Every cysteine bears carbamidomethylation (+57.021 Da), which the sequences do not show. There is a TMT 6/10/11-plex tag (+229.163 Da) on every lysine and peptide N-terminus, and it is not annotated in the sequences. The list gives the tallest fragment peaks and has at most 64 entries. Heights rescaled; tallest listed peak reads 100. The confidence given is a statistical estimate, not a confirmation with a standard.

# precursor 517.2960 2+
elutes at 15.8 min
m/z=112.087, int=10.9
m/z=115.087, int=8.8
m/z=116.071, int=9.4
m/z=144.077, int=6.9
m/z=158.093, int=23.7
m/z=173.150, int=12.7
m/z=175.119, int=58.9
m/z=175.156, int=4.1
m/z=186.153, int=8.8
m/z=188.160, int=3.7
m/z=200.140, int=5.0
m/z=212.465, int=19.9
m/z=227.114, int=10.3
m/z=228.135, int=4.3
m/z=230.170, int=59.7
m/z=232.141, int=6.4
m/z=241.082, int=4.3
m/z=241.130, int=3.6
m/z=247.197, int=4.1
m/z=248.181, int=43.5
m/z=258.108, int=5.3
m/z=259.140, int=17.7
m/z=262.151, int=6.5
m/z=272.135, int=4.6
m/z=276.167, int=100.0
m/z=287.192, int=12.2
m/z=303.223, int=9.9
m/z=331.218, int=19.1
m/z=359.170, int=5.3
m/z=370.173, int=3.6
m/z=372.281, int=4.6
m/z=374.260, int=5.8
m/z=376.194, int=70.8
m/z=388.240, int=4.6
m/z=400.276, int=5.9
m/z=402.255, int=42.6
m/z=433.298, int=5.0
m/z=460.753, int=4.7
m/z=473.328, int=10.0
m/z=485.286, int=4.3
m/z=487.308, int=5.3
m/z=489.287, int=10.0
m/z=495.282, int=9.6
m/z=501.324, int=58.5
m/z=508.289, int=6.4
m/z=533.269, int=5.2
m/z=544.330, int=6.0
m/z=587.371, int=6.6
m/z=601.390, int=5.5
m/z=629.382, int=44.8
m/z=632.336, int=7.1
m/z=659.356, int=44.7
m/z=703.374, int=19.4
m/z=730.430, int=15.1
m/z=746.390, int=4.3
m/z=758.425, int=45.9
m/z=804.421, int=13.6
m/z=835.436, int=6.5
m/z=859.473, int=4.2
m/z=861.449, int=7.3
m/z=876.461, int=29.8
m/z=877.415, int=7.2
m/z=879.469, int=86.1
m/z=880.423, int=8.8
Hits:
#1 TAVQETR - 0.99
Molecular formula: C40[13C]4H77N12[15N]O15; Calculated monoisotopic mass: 1032.5767 Da; Precursor error: +0.8 ppm; Cleavages seen: 6 of 6; Observed mass: 1032.577 Da; Residues whose order the peaks leave open: none
Peak annotations:
  112.087 R-NH3 immonium
  158.093 y1-NH3
  175.119 y1
  200.140 int. VQ-CO
  228.135 int. VQ
  230.170 cleaved tag
  258.108 int. QE
  259.140 y2-NH3
  276.167 y2
  303.223 a1
  331.218 b1
  374.260 a2
  402.255 b2
  473.328 a3
  501.324 b3
  508.289 prec-H2O²⁺
  533.269 y4
  601.390 a4
  629.382 b4
  632.336 y5
  703.374 y6
  730.430 a5
  758.425 b5
  859.473 b6

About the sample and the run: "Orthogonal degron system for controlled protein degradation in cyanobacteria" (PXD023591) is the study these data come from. Sample species: Synechococcus elongatus PCC 7942 = FACHB-805. The protease here was trypsin.